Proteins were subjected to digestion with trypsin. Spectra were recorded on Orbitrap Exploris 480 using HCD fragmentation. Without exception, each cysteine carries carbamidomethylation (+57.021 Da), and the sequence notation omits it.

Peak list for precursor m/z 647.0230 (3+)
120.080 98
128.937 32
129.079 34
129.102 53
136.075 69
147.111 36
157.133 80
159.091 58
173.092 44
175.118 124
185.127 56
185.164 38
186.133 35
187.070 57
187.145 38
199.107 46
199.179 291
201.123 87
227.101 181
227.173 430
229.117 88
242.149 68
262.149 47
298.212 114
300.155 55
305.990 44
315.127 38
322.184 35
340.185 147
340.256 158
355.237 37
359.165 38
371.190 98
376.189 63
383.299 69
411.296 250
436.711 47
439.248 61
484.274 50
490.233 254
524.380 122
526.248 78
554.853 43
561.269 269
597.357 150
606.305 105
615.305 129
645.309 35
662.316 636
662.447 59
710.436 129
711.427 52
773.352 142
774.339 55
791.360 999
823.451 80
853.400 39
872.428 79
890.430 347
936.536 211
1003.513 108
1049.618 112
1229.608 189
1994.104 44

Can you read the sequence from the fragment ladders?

Precursor at m/z 647.0230 and 3+, hence neutral mass 1938.047 Da.

y ladder, starting at 19.018 for water plus a proton, read from the C-terminus:
y1 175.118: +156.100 = R
y2 262.149: +87.031 = S
y3 376.189: +114.040 = N
y4 490.233: +114.044 = N
y5 561.269: +71.036 = A
y6 662.316: +101.047 = T
y7 791.360: +129.044 = E
y8 890.430: +99.070 = V
y9 1003.513: +113.083 = L/I
y11 1229.608: +226.095 = a gap consistent with E + P
From the last y ion to the whole peptide (MH+): 709.45 = a stretch of undetermined residues

In the b series, reading runs from the N-terminus and begins at a proton (1.007):
b2 227.173: +226.166 = a mass that would fit L/I + L/I
b3 340.256: +113.083 = L/I
b4 411.296: +71.040 = A
b5 524.380: +113.084 = L/I
b7 710.436: +186.056 = a gap consistent with A + D, or E + G
b9 936.536: +226.100 = a gap consistent with E + P
b10 1049.618: +113.082 = L/I

Partial sequence: <226.166>LAL<186.056><226.100>LVETANNSR. Each L may be isoleucine.

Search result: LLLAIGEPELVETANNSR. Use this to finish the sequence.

LL accounts for the 226.166 gap (calc. 226.168).
GE accounts for the 186.056 gap (calc. 186.064).
PE accounts for the 226.100 gap (calc. 226.095).
The whole peptide comes to 1938.042 Da, against 1938.047 measured.

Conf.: 99%
Fragment assignments:
791.360,y7
662.316,y6
227.173,b2
890.430,y8
199.179,a2
561.269,y5
490.233,y4
411.296,b4
936.536,b9
1229.608,y11
227.101,EP internal
340.256,b3
340.185,PEL internal
773.352,y7-H2O
615.305,y11 2+
710.436,b7
175.118,y1
524.380,b5
298.212,LLA internal
1049.618,b10
1003.513,y9
606.305,y11-H2O 2+
371.190,AIGE internal
229.117,VE internal
201.123,VE-CO internal
157.133,LA-CO internal
872.428,y8-H2O
383.299,a4
242.149,AIG internal
376.189,y3
187.070,GE internal
185.127,LA internal
774.339,y7-NH3
300.155,IGE internal
262.149,y2
436.711,y8-H2O 2+
199.107,EP-CO internal
173.092,TA internal
359.165,y3-NH3